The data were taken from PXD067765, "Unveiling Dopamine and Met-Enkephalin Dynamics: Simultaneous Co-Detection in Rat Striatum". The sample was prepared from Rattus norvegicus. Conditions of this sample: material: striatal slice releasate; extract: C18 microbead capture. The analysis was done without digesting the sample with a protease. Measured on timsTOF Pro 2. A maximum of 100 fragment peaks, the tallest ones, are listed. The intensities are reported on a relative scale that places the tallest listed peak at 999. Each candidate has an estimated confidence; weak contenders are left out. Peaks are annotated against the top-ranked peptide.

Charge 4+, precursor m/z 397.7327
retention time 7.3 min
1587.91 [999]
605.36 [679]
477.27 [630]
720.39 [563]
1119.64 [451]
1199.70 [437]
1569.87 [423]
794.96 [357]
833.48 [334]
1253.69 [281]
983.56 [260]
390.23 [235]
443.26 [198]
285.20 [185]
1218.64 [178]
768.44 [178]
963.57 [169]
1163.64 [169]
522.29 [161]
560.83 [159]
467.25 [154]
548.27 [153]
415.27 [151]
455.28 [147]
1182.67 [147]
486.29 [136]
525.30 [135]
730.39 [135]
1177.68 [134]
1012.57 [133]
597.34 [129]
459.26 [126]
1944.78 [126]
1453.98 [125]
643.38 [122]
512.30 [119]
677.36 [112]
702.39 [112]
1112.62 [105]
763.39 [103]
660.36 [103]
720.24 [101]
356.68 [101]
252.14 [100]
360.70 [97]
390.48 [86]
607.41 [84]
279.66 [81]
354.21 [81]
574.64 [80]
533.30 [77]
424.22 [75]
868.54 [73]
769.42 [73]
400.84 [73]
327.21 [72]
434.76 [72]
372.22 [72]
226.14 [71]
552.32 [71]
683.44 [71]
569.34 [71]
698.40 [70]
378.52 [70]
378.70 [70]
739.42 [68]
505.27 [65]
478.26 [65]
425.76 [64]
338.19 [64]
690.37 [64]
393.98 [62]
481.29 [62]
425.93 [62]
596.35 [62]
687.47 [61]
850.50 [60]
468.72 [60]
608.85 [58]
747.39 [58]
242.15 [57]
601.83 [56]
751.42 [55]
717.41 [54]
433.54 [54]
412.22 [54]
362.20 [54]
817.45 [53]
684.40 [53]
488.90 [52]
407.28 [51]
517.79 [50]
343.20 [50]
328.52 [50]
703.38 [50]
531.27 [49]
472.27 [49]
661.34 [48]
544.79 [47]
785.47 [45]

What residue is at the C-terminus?
Arginine (R).

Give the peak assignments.
b4-H2O++: 226.14
b2+: 285.20
b9+++: 328.52
b3-H2O+: 354.21
y6++: 360.70
b3+: 372.22
y3+: 390.23
b8-H2O++: 425.76
b8++: 434.76
y4-H2O+: 459.26
y8-H2O++: 472.27
y4+: 477.27
y8++: 481.29
y5+: 605.36
y11++: 608.85
b12++: 643.38
b13-H2O++: 698.40
y6-H2O+: 702.39
y6-NH3+: 703.38
y6+: 720.39
y7+: 833.48
b8-H2O+: 850.50
b8+: 868.54
b9+: 983.56
y10+: 1119.64
y11-NH3+: 1199.70
precursor+: 1587.91

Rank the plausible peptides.
RKSPASKLDKSSKR (99%)

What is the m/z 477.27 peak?
m/z: 477.27 | Ion: y4+ | Description: the last 4 residues (SSKR), charge 1+